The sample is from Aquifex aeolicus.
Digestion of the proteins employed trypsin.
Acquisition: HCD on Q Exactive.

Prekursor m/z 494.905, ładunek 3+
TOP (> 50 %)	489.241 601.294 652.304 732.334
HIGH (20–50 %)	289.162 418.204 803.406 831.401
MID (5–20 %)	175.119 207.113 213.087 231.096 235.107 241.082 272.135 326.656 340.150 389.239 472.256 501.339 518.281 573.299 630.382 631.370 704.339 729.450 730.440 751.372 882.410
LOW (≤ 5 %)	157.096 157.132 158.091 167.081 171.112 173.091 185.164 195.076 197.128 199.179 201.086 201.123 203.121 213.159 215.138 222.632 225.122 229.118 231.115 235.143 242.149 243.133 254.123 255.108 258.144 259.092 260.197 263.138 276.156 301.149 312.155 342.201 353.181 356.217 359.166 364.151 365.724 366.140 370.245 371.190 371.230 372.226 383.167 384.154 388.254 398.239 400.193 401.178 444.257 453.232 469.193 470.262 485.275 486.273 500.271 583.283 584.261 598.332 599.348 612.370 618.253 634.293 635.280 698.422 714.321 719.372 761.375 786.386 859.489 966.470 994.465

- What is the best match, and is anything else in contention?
  * RDSIEMVYAENR (confidence 0.99)

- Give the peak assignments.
  y1 175.119; y2 289.162; y3 418.204; y4 489.241; y5 652.304; y5^2 326.656; y6 751.372; y7 882.410; b2 272.135; b3 359.166; b4 472.256; b5 601.294; b5^2 301.149; b6 732.334; b7 831.401; b8 994.465; y1-NH3 158.091; y3-H2O 400.193; y3-NH3 401.178; y5-H2O 634.293; y5-NH3 635.280; b2-H2O 254.123; b2-NH3 255.108; b5-H2O 583.283; b5-NH3 584.261; b6-H2O 714.321; a4 444.257; a5 573.299; a6 704.339; a7 803.406; a8 966.470; int(AE-CO) 173.091; int(AE) 201.086; int(SI) 201.123; int(MV-CO) 203.121; int(YA-CO) 207.113; int(IE-CO) 215.138; int(IE-H2O) 225.122; int(MV) 231.115; int(YA) 235.107; int(VY-CO) 235.143; int(IE) 243.133; int(VY) 263.138; int(YAE) 364.151

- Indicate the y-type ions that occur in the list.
  y1, y2, y3, y4, y5, y6 and y7.

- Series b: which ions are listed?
  b2, b3, b4, b5, b6, b7 and b8.

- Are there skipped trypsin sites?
  The missed-cleavage count is 1, with no cut after R1.

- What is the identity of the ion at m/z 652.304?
  The signal at m/z 652.304 corresponds to y5, namely the last 5 residues (YAENR), charge 1+.